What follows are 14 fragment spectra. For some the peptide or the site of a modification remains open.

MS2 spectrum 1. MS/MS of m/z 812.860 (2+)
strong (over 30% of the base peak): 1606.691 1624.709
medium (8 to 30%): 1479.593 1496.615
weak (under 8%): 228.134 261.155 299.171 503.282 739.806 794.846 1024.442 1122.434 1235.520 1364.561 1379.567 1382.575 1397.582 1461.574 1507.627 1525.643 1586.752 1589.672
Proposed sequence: VQALEEANNDLENK + a calcium ion in place of two protons (+37.947 Da) (site open)
Chance of being right: 40%
Interpreted peaks: b(2) = 228.134, y(2) = 261.155, b(3) = 299.171, y(4) = 503.282, b(10) = 1122.434, b(11) = 1235.520, b(12) = 1364.561, y(12)-H2O = 1379.567, y(12) = 1397.582, b(13)-NH3 = 1461.574, y(13)-H2O = 1507.627, y(13) = 1525.643, p = 1624.709

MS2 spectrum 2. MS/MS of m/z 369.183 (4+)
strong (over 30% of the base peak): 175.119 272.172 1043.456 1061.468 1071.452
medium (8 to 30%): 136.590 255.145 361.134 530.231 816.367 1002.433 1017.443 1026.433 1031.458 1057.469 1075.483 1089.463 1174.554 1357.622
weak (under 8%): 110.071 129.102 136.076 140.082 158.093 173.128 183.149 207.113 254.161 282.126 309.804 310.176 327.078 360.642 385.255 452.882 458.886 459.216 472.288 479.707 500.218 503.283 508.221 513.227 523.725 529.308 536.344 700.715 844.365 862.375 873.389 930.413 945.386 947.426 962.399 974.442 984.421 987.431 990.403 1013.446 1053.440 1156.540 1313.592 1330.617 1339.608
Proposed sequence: VQQAELHTGSLPR + a calcium ion in place of two protons (+37.947 Da) (site open)
Chance of being right: 90%
Interpreted peaks: imm H = 110.071, y(2)++ = 136.590, y(1)-NH3 = 158.093, y(1) = 175.119, y(2)-H2O = 254.161, y(2)-NH3 = 255.145, y(2) = 272.172, y(3) = 385.255, y(12)+++ = 458.886, y(4) = 472.288, y(5) = 529.308, a(7) = 816.367, b(7) = 844.365, a(9) = 974.442, b(9)-H2O = 984.421, b(9) = 1002.433, a(10) = 1061.468, b(10)-H2O = 1071.452, b(10) = 1089.463, y(12)-NH3 = 1357.622

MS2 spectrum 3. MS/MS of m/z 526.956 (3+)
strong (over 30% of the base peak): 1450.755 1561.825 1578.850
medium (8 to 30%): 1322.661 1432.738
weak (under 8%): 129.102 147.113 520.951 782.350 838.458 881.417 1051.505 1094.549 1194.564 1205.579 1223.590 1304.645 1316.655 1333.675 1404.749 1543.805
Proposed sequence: KKVEAQLQELQVK and a calcium ion in place of two protons (+37.947 Da), position not fixed by the fragments
Chance of being right: 40%
Interpreted peaks: b(2)++ = 129.102, y(1) = 147.113, p-H2O+++ = 520.951, y(10)-H2O = 1205.579, y(10) = 1223.590, y(11)-H2O = 1304.645, b(11)-NH3 = 1316.655, y(11) = 1322.661, b(11) = 1333.675, a(12) = 1404.749, b(12) = 1432.738, y(12) = 1450.755, p = 1578.850

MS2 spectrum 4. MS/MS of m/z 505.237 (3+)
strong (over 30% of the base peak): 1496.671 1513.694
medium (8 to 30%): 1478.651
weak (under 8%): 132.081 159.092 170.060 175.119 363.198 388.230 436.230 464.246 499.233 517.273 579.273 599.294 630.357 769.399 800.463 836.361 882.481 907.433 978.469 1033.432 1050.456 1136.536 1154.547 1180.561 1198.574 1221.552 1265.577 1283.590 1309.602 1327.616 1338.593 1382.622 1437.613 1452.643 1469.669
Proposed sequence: not identified

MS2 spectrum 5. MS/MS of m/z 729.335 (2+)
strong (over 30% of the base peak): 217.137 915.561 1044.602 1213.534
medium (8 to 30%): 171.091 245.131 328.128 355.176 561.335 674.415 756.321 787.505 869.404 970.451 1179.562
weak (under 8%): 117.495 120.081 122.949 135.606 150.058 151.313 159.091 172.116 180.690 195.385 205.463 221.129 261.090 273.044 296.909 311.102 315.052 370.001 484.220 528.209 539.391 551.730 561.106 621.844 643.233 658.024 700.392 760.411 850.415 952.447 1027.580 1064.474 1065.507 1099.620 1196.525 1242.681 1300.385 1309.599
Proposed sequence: MLDQTLLDLNEM with a sodium ion in place of a proton (+21.982 Da) (unlocalised)
Chance of being right: 90%
Interpreted peaks: y(1) = 150.058, a(2) = 217.137, b(2) = 245.131, y(2)-H2O = 261.090, y(5) = 643.233, y(6) = 756.321, y(7) = 869.404, b(8) = 952.447, y(8) = 970.451, b(10) = 1179.562, y(10) = 1213.534, y(11)-NH3 = 1309.599

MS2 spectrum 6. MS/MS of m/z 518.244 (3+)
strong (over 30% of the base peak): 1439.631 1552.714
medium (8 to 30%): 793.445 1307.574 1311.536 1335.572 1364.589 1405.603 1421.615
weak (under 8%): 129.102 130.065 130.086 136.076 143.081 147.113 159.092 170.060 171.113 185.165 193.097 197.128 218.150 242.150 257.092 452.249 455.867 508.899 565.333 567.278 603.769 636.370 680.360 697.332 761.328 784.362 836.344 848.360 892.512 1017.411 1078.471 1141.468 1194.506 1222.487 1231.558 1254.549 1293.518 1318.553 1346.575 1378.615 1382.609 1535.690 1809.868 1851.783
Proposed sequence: IGQLEEQLEQEAK + a calcium ion in place of two protons (+37.947 Da) (site open)
Chance of being right: 90%
Interpreted peaks: y(1)-H2O = 129.102, y(1)-NH3 = 130.086, y(1) = 147.113, b(2) = 171.113, y(2) = 218.150, internal-QL = 242.150, b(7) = 836.344, b(9) = 1078.471, y(9) = 1141.468, y(10) = 1254.549, a(11) = 1307.574, b(11)-NH3 = 1318.553, b(11) = 1335.572, y(11)-H2O = 1364.589, y(11) = 1382.609, y(12)-H2O = 1421.615, y(12) = 1439.631, p = 1552.714

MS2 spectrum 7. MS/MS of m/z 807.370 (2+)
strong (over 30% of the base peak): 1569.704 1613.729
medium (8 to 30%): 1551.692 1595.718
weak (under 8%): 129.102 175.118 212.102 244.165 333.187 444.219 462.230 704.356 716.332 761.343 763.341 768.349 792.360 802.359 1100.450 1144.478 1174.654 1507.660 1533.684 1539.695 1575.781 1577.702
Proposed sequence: ILGADTSVDLEETGR + a calcium ion in place of two protons (+37.947 Da) (site open)
Chance of being right: 40%
Interpreted peaks: y(1) = 175.118, y(3) = 333.187, y(4)-H2O = 444.219, y(4) = 462.230, y(6) = 704.356, y(10) = 1144.478, p = 1613.729

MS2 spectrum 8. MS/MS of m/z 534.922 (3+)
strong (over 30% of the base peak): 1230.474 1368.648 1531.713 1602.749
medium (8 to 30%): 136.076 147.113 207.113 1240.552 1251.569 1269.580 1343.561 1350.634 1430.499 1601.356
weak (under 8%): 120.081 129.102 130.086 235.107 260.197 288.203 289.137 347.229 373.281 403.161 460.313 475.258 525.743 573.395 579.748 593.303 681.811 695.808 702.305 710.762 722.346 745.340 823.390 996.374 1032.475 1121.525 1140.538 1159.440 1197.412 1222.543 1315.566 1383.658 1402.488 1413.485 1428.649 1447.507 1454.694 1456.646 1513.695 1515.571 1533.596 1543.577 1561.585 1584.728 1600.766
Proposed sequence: AYVEANQMLGDLIK with a calcium ion in place of two protons (+37.947 Da) (unlocalised)
Chance of being right: 90%
Interpreted peaks: y(1)-H2O = 129.102, y(1)-NH3 = 130.086, imm Y = 136.076, y(1) = 147.113, a(2) = 207.113, b(2) = 235.107, y(2) = 260.197, y(3) = 373.281, y(10) = 1140.538, b(11) = 1230.474, y(11)-H2O = 1251.569, y(11) = 1269.580, a(12) = 1315.566, b(12) = 1343.561, y(12)-H2O = 1350.634, y(12) = 1368.648, a(13) = 1428.649, b(13) = 1456.646, y(13)-H2O = 1513.695, y(13) = 1531.713, p = 1602.749

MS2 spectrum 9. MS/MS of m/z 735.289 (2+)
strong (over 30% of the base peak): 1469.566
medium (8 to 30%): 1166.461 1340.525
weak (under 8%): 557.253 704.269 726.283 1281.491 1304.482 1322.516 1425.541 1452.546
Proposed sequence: TSDVNETQPPQSE plus a calcium ion in place of two protons (+37.947 Da), site not determined
Chance of being right: 40%
Interpreted peaks: y(5) = 557.253, p-H2O++ = 726.283, y(10) = 1166.461, y(11) = 1281.491, b(12)-H2O = 1304.482, b(12) = 1322.516, p = 1469.566

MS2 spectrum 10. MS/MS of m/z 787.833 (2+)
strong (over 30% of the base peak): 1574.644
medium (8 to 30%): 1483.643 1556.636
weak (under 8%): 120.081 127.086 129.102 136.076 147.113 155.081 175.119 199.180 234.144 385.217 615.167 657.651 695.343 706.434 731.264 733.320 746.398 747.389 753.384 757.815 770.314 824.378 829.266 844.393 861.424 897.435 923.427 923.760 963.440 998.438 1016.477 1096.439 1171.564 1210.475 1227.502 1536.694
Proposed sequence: AFENDVDALC[Carbamidomethyl]NLR and a calcium ion in place of two protons (+37.947 Da), position not fixed by the fragments
Chance of being right: 40%
Interpreted peaks: imm F = 120.081, y(1) = 175.119, y(3)-NH3 = 385.217, b(5) = 615.167, y(6) = 746.398, b(7) = 829.266, y(7)-NH3 = 844.393, y(7) = 861.424, y(9)-NH3 = 1096.439, y(10)-NH3 = 1210.475, y(10) = 1227.502

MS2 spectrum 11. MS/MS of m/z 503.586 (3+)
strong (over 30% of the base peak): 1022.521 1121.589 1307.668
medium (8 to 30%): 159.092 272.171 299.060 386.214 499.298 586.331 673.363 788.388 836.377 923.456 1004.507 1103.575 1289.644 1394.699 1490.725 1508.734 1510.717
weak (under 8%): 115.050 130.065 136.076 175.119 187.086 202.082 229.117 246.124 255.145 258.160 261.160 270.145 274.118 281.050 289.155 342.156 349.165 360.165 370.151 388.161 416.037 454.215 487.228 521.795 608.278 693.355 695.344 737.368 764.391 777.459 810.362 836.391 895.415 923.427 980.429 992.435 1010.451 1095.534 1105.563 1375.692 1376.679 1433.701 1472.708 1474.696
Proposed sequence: GGSWVVIDSSINPR and a sodium ion in place of a proton (+21.982 Da), position not fixed by the fragments
Chance of being right: 90%
Interpreted peaks: b(2) = 115.050, imm W = 159.092, y(1) = 175.119, b(3) = 202.082, internal-SW-CO = 246.124, y(2)-NH3 = 255.145, y(2) = 272.171, internal-SW = 274.118, a(4) = 360.165, b(4)-H2O = 370.151, y(3) = 386.214, b(4) = 388.161, b(5) = 487.228, y(4) = 499.298, y(5) = 586.331, y(6) = 673.363, b(8) = 836.391, b(9) = 923.427, y(8) = 923.456, b(10)-H2O = 992.435, y(9)-H2O = 1004.507, b(10) = 1010.451, y(9) = 1022.521, y(10)-H2O = 1103.575, y(10) = 1121.589, y(11) = 1307.668, y(12)-H2O = 1376.679, y(12) = 1394.699, y(13)-H2O = 1433.701

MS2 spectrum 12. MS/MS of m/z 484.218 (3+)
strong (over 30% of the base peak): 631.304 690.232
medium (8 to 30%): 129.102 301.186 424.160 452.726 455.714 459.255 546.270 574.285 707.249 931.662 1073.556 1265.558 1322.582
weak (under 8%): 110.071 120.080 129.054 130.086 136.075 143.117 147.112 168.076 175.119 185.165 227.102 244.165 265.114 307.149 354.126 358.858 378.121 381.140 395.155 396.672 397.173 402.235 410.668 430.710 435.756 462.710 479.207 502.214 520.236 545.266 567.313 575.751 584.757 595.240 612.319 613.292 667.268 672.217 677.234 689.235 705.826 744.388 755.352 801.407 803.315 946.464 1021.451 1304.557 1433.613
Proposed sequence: QGPEESGLGDGTGPK with a sodium ion in place of a proton (+21.982 Da) (unlocalised)
Chance of being right: 90%
Interpreted peaks: y(1)-H2O = 129.102, y(1)-NH3 = 130.086, y(1) = 147.112, b(2)-H2O = 168.076, internal-PE = 227.102, y(2) = 244.165, y(3) = 301.186, y(7)-H2O++ = 307.149, b(4)-NH3 = 395.155, y(4) = 402.235, y(5) = 459.255, y(11)++ = 520.236, y(6) = 574.285, y(12)-H2O++ = 575.751, y(12)++ = 584.757, y(7)-H2O = 613.292, y(7) = 631.304, b(7)-NH3 = 690.232, y(8) = 744.388, y(9) = 801.407, b(8)-NH3 = 803.315, y(11)-H2O = 1021.451, y(13) = 1265.558, y(14) = 1322.582

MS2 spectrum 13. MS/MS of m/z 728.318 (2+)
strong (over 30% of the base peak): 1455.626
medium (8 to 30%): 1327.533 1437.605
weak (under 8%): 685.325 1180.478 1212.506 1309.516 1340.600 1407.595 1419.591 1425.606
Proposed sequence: DLQGRDEQSEEK, carrying a sodium ion in place of a proton (+21.982 Da) at an undetermined site
Chance of being right: 40%
Interpreted peaks: b(6) = 685.325, b(10) = 1180.478, b(11) = 1309.516, y(11) = 1340.600, p = 1455.626

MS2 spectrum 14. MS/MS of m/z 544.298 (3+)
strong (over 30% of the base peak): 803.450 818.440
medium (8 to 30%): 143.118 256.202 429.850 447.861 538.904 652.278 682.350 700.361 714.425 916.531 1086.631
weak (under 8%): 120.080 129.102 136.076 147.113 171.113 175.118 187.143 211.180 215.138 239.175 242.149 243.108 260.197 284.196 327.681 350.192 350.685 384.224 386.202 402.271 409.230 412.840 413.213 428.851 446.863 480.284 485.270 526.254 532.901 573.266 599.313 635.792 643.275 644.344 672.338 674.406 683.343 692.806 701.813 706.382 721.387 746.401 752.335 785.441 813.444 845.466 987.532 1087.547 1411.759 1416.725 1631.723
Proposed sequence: KAE[Carbamidomethyl]VNTIPGFDGVVK
Chance of being right: 35%
Competing matches: [Carbamidomethyl]-KAEVNTIPGFDGVVK (confidence 25%); K[Carbamidomethyl]AEVNTIPGFDGVVK (confidence 15%)
Interpreted peaks, taking the likeliest candidate: imm F = 120.080, y(1)-H2O = 129.102, y(1) = 147.113, b(6)++ = 350.685, b(3) = 386.202, y(4) = 402.271, b(4) = 485.270, internal-PGFDGV = 573.266, b(5) = 599.313, b(6)-H2O = 682.350, b(6) = 700.361, y(7) = 721.387, b(7) = 813.444, y(8) = 818.440

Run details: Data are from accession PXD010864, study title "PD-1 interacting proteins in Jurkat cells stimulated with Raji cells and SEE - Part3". The sample comes from Homo sapiens. Protein cleavage by trypsin. The peptides were measured on Orbitrap Fusion Lumos. These are deconvoluted peaks, so an ion of higher charge, the precursor included, can appear at its 1+ m/z.